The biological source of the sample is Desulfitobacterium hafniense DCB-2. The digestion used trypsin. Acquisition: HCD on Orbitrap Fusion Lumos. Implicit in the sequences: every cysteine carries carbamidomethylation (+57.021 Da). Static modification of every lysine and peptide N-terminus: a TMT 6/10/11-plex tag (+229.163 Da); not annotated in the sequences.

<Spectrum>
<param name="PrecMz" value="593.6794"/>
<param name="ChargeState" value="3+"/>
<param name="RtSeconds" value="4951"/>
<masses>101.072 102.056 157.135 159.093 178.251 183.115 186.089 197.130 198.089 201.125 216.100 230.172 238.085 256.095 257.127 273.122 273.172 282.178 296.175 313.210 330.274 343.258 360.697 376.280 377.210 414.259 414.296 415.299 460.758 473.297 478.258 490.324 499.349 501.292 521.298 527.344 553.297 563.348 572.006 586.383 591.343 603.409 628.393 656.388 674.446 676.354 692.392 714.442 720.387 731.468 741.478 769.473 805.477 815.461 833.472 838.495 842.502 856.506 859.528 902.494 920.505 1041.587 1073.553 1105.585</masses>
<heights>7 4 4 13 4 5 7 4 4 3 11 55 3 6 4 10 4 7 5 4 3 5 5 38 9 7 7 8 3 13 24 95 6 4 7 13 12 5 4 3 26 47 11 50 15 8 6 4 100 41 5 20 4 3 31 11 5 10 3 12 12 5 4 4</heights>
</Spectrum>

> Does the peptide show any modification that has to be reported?
Yes, modified as follows: oxidation on M1.

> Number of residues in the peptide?
It contains 12 residues.

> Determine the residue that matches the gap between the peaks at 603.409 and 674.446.
Peak-to-peak difference 71.037; matches alanine (A), residue mass 71.037.

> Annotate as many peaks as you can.
y1 at 376.280; y2 at 490.324; y3 at 603.409; y4 at 674.446; y5 at 731.468; y6 at 859.528; b1 at 377.210; b2 at 478.258; b3 at 591.343; b4 at 720.387; b5 at 833.472; b6 at 920.505; b8 at 1105.585; y2-NH3 at 473.297; y3-NH3 at 586.383; y5-NH3 at 714.442; y6-NH3 at 842.502; b2-CH4SO at 414.259; b3-CH4SO at 527.344; b4-CH4SO at 656.388; b5-CH4SO at 769.473; b5-H2O at 815.461; b6-CH4SO at 856.506; b6-H2O at 902.494; b8-CH4SO at 1041.587; a3 at 563.348; a4 at 692.392; a5 at 805.477; int(LS-H2O) at 183.115; int(QG) at 186.089; int(SQ-H2O) at 198.089; int(LS) at 201.125; int(SQ) at 216.100; int(QGA) at 257.127; int(SQG) at 273.122; Imm-Q at 101.072; Imm-E at 102.056; whole tag at 230.172

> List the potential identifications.
M[Oxidation]TLELSQGALNK
Match probability: 0.99

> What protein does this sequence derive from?
Chaperone protein ClpB (clpB, B8FXB9), residues 795 to 806.

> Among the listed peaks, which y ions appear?
y1, y2, y3, y4, y5 and y6.